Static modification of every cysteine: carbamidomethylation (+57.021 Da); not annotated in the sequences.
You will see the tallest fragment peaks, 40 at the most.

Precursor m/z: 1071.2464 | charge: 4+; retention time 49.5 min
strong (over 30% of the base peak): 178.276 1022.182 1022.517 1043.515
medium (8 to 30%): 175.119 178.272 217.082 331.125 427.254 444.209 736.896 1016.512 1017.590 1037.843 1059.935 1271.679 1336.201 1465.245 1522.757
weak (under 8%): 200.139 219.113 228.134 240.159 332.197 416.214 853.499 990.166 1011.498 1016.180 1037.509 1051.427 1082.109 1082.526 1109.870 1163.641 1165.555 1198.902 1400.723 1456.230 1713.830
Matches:
#1 SENLMDTTM[Oxidation]DPPSSM[Oxidation]NDALREVVEDETELFPPNLTRR - speculative
#2 SENLM[Oxidation]DTTMDPPSSM[Oxidation]NDALREVVEDETELFPPNLTRR - speculative
#3 SENLM[Oxidation]DTTM[Oxidation]DPPSSMNDALREVVEDETELFPPNLTRR - speculative
Peak assignments for the first candidate:
175.119,y1
853.499,y7
427.254,y7²⁺
736.896,y12²⁺
1022.517,y17²⁺
1043.515,y27³⁺
217.082,b2
331.125,b3
444.209,b4
416.214,a4
200.139,internal NL-CO
228.134,internal NL

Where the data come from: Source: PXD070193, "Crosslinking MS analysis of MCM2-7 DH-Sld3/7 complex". The sample was obtained from Saccharomyces cerevisiae. Conditions of this sample: run type: fraction series; material: purified MCM2-7 double hexamer-Sld3/Sld7 protein complex; treatment: BS3 crosslinking; dose: 5 mM BS3; extract: tryptic peptides, size exclusion enriched crosslinked peptides; fraction: SEC fraction 5. Proteolytic enzyme: trypsin. Measured on Orbitrap Fusion Lumos.